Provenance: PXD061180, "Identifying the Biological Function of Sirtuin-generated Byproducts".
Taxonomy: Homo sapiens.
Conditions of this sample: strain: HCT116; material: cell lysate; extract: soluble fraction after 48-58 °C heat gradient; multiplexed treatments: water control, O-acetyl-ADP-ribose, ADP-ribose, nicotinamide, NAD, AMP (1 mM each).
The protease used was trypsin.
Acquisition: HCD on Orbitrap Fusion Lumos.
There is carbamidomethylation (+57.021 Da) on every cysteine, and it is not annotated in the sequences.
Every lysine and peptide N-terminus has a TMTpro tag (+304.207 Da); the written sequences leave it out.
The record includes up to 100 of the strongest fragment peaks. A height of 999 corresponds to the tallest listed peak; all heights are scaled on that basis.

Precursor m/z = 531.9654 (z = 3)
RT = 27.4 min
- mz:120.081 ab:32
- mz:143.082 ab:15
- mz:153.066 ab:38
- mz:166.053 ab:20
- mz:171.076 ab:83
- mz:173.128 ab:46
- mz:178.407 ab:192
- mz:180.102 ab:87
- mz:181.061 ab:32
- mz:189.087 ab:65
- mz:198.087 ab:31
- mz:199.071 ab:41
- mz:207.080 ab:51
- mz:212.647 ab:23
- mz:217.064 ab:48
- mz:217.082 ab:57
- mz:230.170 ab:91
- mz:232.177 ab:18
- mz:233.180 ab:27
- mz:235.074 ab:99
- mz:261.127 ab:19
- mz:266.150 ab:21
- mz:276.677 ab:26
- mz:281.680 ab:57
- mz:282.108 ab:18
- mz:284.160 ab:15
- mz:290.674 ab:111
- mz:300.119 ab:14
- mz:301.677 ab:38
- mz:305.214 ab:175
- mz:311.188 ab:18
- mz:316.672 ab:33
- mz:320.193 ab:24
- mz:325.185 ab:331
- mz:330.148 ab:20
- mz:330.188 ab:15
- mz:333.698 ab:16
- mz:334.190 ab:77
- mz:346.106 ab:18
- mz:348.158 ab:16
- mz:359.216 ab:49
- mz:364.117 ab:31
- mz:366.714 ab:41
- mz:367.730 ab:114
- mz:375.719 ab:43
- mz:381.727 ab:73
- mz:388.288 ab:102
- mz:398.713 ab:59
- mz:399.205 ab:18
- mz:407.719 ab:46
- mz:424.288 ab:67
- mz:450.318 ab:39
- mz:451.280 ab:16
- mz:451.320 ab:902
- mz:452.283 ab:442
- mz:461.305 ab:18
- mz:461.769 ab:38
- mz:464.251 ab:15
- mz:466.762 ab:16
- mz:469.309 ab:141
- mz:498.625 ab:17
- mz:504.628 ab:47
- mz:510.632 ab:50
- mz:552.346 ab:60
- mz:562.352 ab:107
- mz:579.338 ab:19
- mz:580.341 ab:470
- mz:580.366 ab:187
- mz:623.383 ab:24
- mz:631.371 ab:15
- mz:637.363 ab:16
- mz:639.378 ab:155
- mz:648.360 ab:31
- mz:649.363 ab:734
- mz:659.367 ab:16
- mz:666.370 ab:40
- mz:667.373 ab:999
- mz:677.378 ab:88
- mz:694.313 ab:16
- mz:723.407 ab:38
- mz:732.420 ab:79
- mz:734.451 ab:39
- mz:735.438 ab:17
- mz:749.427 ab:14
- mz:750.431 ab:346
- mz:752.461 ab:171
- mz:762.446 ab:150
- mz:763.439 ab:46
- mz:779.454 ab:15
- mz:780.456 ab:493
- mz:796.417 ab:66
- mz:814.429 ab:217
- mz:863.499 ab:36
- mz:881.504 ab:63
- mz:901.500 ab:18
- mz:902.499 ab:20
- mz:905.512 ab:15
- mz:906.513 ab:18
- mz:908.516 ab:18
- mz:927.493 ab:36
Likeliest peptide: FQSLM(ox)SEK 99%
Elemental formula: C58[13C]14H118N12[15N]4O21S | Theoretical neutral mass: 1592.8729 Da | Error: +0.9 ppm | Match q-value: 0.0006 | From protein: Golgin subfamily B member 1 (GOLGB1, Q14789) | Species: Homo sapiens | Neutral mass: 1592.874 Da | Order not shown by the fragments: none
Peak identities: imm(F) = 120.081, internal SE-28 = 189.087, internal SE-18 = 199.071, internal M(ox)S-28 = 207.080, internal M(ox)S-18 = 217.064, internal SE = 217.082, internal M(ox)S = 235.074, internal LM(ox) = 261.127, y(2)-18(2+) = 281.680, cleaved tag = 305.214, internal SLM(ox)-18 = 330.148, internal M(ox)SE-18 = 346.106, internal SLM(ox) = 348.158, internal M(ox)SE = 364.117, y(4)-64(2+) = 375.719, y(4)-18(2+) = 398.713, y(4)-17(2+) = 399.205, y(4)(2+) = 407.719, a(1) = 424.288, y(1) = 451.320, b(1) = 452.283, precursor-64(3+) = 510.632, a(2) = 552.346, y(2)-18 = 562.352, b(2) = 580.341, y(2) = 580.366, a(3) = 639.378, b(3)-18 = 649.363, b(3) = 667.373, y(4)-64 = 750.431, a(4) = 752.461, b(4)-18 = 762.446, b(4) = 780.456, y(4)-18 = 796.417, y(4) = 814.429, b(5)-64 = 863.499, b(5) = 927.493